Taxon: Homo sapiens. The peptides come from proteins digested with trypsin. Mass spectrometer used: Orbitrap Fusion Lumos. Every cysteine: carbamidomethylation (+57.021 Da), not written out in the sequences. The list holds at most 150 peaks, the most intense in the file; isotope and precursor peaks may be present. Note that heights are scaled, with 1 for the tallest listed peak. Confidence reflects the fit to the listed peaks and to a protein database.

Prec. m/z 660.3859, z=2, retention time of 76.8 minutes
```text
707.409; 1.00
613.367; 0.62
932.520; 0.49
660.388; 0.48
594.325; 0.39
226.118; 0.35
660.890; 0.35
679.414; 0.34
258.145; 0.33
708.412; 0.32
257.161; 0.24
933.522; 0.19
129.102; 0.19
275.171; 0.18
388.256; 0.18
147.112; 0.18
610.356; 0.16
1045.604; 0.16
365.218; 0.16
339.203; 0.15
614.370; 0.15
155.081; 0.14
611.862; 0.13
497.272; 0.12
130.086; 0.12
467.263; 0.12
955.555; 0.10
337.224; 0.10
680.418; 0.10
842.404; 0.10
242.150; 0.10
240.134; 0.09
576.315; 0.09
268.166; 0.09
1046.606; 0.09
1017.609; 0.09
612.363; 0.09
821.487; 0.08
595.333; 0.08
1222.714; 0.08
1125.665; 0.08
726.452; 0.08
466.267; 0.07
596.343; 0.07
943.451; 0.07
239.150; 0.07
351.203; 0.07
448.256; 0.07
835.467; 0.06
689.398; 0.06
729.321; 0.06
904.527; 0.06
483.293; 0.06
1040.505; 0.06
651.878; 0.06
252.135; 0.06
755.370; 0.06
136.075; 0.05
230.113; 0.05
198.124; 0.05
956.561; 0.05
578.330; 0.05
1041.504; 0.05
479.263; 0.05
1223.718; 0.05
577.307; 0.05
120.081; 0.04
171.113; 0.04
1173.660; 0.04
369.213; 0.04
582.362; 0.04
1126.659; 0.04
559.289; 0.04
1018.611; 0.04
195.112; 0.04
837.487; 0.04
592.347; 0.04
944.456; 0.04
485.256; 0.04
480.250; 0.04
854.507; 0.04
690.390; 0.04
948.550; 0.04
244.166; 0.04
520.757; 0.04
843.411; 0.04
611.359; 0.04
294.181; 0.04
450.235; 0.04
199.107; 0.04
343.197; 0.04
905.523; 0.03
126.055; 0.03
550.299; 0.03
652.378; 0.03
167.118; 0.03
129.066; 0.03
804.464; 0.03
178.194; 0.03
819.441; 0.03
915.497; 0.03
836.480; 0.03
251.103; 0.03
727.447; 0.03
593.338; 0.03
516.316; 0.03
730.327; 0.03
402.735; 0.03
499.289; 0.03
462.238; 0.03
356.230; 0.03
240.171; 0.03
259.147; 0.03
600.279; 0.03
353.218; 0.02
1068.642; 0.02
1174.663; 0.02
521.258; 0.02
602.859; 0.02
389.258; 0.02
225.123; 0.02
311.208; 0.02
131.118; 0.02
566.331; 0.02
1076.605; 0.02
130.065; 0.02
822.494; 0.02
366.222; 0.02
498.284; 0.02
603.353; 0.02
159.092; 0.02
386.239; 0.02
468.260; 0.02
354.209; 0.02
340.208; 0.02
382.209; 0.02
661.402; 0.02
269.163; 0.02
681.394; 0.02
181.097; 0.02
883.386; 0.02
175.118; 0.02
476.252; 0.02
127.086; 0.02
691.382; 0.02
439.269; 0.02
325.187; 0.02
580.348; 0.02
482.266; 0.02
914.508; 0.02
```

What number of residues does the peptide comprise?
12 residues long.

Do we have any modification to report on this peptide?
No, none.

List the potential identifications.
PPGLTQIPQIQK [confident, 99%]

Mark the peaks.
127.086,int(PG-CO)
129.102,y1-H2O
130.086,y1-NH3
147.112,y1
155.081,int(PG)
167.118,a2
171.113,int(GL)
195.112,b2
198.124,int(PQ-CO)
226.118,int(PQ)
230.113,int(TQ)
242.150,int(QI)
252.135,b3
257.161,y2-H2O
258.145,y2-NH3
259.147,y2-NH3 M+1
268.166,int(PGL)
275.171,y2
325.187,int(LTQ-H2O)
337.224,a4
339.203,int(QIP)
340.208,int(QIP) M+1
343.197,int(LTQ)
365.218,b4
366.222,b4 M+1
369.213,int(PGLT)
388.256,y3
389.258,y3 M+1
448.256,b5-H2O
466.267,b5
467.263,int(QIPQ)
497.272,int(PGLTQ)
499.289,y4-NH3
516.316,y4
566.331,a6
576.315,b6-H2O
594.325,b6
595.333,b6 M+1
602.859,y11-H2O++
603.353,y11-NH3++
610.356,int(PGLTQI)
611.359,int(PGLTQI) M+1
611.862,y11++
612.363,y11++ M+1
613.367,y5
614.370,y5 M+1
651.878,parent-NH3++
652.378,parent-NH3++ M+1
660.388,parent++
660.890,parent++ M+1
679.414,a7
680.418,a7 M+1
689.398,b7-H2O
707.409,b7
708.412,b7 M+1
726.452,y6
804.464,b8
837.487,y7-NH3
854.507,y7
904.527,a9
905.523,a9 M+1
914.508,b9-H2O
915.497,b9-NH3
932.520,b9
933.522,b9 M+1
955.555,y8
956.561,y8 M+1
1017.609,a10
1018.611,a10 M+1
1045.604,b10
1046.606,b10 M+1
1068.642,y9
1125.665,y10
1126.659,y10 M+1
1173.660,b11
1174.663,b11 M+1
1222.714,y11
1223.718,y11 M+1

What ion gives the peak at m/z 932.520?
Peak m/z 932.520 -> b9: the first 9 residues (PPGLTQIPQ), charge 1+.

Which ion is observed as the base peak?
The peak at m/z 707.409 belongs to b7, i.e. the first 7 residues (PPGLTQI), charge 1+.

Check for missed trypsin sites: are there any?
There are none.

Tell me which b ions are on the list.
b2, b3, b4, b5, b6, b7, b8, b9, b10 and b11.